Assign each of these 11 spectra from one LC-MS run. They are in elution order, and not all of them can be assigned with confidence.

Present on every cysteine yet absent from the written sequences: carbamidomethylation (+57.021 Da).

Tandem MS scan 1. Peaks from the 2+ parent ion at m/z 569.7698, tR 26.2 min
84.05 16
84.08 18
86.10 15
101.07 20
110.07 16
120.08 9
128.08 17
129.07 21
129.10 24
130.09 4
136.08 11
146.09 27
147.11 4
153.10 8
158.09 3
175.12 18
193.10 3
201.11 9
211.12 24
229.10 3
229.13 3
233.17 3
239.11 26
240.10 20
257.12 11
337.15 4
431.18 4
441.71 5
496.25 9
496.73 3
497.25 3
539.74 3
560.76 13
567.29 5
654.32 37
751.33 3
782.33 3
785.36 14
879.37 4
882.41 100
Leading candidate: unassigned

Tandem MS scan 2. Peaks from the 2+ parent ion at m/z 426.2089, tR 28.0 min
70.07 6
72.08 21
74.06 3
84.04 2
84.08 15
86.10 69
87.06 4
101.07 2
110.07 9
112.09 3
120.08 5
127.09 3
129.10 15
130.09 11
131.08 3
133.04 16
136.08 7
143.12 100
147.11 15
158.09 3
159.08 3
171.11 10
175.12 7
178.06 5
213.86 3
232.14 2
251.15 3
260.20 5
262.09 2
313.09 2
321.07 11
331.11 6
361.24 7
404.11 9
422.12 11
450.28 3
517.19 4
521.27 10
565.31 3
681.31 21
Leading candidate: GLCCTLK
How sure: 0.90
Modified residues: only the fixed ones; Order not fixed by the main ion series: G1-L2
Peaks accounted for: 74.06 -> imm. T; 84.08 -> imm. K-NH3; 86.10 -> imm. L/I; 129.10 -> y(1)-H2O; 130.09 -> y(1)-NH3; 133.04 -> imm. C(cam); 143.12 -> a(2); 147.11 -> y(1); 171.11 -> b(2); 260.20 -> y(2); 262.09 -> internal CT; 321.07 -> internal CC; 361.24 -> y(3); 404.11 -> internal CCT-H2O; 422.12 -> internal CCT; 521.27 -> y(4); 681.31 -> y(5)

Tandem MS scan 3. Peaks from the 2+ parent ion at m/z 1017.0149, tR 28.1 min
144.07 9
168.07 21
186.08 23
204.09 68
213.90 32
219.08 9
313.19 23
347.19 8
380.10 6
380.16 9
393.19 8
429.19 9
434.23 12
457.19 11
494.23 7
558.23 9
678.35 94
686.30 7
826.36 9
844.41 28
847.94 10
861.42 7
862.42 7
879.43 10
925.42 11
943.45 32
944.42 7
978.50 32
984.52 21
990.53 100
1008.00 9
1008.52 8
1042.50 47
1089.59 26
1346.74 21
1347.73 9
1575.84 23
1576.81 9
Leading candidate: no reliable match

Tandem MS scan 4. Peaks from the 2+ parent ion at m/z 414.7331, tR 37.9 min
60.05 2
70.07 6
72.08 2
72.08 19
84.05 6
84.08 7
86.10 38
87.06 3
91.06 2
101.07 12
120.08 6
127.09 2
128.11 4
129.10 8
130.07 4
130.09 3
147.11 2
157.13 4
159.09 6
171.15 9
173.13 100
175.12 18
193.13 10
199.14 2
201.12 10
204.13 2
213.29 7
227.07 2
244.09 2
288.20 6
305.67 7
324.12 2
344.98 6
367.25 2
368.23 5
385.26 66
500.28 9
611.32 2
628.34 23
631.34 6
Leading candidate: SIQDPLR
How sure: 0.90
Modified residues: none; Order not fixed by the main ion series: S1-I2
Peaks accounted for: 60.05 -> a(1); 70.07 -> imm. P; 84.05 -> imm. Q-NH3; 86.10 -> imm. L/I; 101.07 -> imm. Q; 173.13 -> a(2); 175.12 -> y(1); 201.12 -> b(2); 244.09 -> internal QD; 288.20 -> y(2); 305.67 -> y(5)-H2O++; 367.25 -> y(3)-H2O; 368.23 -> y(3)-NH3; 385.26 -> y(3); 500.28 -> y(4); 611.32 -> y(5)-NH3; 628.34 -> y(5)

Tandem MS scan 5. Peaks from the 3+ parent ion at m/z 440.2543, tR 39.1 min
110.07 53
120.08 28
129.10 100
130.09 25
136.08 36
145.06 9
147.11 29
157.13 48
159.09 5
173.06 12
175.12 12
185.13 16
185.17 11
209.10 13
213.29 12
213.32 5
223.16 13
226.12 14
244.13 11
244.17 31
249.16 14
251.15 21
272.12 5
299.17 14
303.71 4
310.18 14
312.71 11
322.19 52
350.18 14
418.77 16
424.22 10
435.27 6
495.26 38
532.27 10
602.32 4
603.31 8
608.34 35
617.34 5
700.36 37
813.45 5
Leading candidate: ALLAHLPAGEQAK
How sure: 0.98
Modified residues: none; Order not fixed by the main ion series: A1-L2, L3-H5, G9-A12
Peaks accounted for: 110.07 -> imm. H; 129.10 -> y(1)-H2O; 130.09 -> y(1)-NH3; 147.11 -> y(1); 157.13 -> a(2); 185.13 -> b(2); 226.12 -> internal PAG; 322.19 -> internal LAH; 435.27 -> internal LLAH; 532.27 -> y(5); 603.31 -> y(6); 700.36 -> y(7); 813.45 -> y(8)

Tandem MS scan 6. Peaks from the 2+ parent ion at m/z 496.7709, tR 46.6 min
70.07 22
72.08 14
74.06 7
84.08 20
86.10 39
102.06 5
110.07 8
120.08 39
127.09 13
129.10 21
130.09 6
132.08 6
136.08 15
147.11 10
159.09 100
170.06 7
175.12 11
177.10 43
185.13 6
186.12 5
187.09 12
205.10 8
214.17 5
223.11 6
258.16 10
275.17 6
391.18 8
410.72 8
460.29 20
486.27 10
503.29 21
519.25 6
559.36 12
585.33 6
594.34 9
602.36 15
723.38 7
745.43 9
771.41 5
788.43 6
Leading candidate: no reliable match

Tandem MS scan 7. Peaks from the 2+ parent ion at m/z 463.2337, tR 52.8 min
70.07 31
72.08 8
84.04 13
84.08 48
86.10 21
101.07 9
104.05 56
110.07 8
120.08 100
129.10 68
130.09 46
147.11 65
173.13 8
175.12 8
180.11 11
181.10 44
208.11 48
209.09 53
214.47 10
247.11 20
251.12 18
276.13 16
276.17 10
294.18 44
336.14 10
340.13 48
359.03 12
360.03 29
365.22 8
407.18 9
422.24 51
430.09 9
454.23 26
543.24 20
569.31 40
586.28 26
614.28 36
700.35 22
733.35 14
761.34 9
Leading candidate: QPMFGAFK
How sure: 0.99
Modified residues: none; Order not fixed by the main ion series: Q1-P2
Peaks accounted for: 70.07 -> imm. P; 84.04 -> imm. Q-NH3; 84.08 -> imm. K-NH3; 101.07 -> a(1); 104.05 -> imm. M; 120.08 -> imm. F; 129.10 -> y(1)-H2O; 130.09 -> y(1)-NH3; 147.11 -> y(1); 208.11 -> b(2)-H2O; 209.09 -> b(2)-NH3; 276.13 -> internal FGA; 276.17 -> y(2)-H2O; 294.18 -> y(2); 336.14 -> internal MFG; 340.13 -> b(3)-NH3; 365.22 -> y(3); 407.18 -> internal MFGA; 422.24 -> y(4); 454.23 -> p-H2O++; 543.24 -> b(5)-H2O; 569.31 -> y(5); 614.28 -> b(6)-H2O; 700.35 -> y(6); 761.34 -> b(7)-H2O

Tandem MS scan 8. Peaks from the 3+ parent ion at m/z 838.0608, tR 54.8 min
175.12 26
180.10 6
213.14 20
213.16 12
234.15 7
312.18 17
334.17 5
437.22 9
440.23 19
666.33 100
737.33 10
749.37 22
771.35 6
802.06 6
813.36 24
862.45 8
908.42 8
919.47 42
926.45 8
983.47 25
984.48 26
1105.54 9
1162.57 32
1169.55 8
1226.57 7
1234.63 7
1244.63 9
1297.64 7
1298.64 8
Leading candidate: no confident match

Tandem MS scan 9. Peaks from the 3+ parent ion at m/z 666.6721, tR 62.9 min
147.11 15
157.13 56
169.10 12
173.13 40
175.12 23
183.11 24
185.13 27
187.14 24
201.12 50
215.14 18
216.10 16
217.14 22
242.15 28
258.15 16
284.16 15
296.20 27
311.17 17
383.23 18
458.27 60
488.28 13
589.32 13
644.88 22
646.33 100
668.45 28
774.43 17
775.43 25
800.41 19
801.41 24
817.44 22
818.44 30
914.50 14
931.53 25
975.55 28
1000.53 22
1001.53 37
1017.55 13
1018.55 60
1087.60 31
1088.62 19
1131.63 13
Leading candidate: ALGASLPAGSSLM[+15.9949]QM[+15.9949]YLQK
How sure: 0.60
Peaks accounted for: 147.11 -> y(1); 157.13 -> a(2); 185.13 -> b(2); 242.15 -> b(3); 258.15 -> y(2)-NH3

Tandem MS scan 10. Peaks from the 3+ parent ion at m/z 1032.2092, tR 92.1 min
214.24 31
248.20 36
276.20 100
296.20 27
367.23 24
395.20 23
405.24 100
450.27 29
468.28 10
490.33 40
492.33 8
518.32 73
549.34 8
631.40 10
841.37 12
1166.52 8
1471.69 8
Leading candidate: unassigned

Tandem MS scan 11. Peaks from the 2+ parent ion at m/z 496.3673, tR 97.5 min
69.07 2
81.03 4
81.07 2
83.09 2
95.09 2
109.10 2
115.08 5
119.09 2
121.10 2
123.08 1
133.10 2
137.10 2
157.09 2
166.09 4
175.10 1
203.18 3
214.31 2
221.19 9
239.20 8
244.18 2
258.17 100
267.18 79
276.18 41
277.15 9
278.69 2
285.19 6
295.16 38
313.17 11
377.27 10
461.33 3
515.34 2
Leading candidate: unidentified

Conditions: Sampled organism(s): Dreissena polymorpha. Protease: trypsin. Tandem mass spectra were obtained on Q Exactive HF.